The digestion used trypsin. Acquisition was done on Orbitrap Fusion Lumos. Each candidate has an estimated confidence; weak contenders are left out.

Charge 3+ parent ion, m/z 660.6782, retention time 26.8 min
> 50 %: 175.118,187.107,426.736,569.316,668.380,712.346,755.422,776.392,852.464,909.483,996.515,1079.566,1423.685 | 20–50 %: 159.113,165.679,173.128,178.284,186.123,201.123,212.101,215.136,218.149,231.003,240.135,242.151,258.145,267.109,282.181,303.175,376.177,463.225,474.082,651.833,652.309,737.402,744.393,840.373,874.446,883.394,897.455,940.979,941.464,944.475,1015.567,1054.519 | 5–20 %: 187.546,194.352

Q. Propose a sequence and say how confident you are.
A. VSIEKPSDQSGPSVTGHVR (99%)

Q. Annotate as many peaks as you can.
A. 159.11 [a2], 173.13 [int(SI-CO)], 175.12 [y1], 187.11 [b2], 201.12 [int(SI)], 240.14 [int(EK-H2O)], 258.15 [int(EK)], 282.18 [b3-H2O], 426.74 [y8^2], 569.32 [y5], 668.38 [y6], 712.35 [y14^2], 737.40 [y7-H2O], 776.39 [y15^2], 852.46 [y8], 897.46 [y17^2], 909.48 [y9], 940.98 [y18^2], 996.52 [y10], 1423.69 [y14]

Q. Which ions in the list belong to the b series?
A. b2.

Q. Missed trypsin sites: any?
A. No missed sites.

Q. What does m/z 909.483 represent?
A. The peak at m/z 909.483 comes from y9, that is, the last 9 residues (GPSVTGHVR), charge 1+.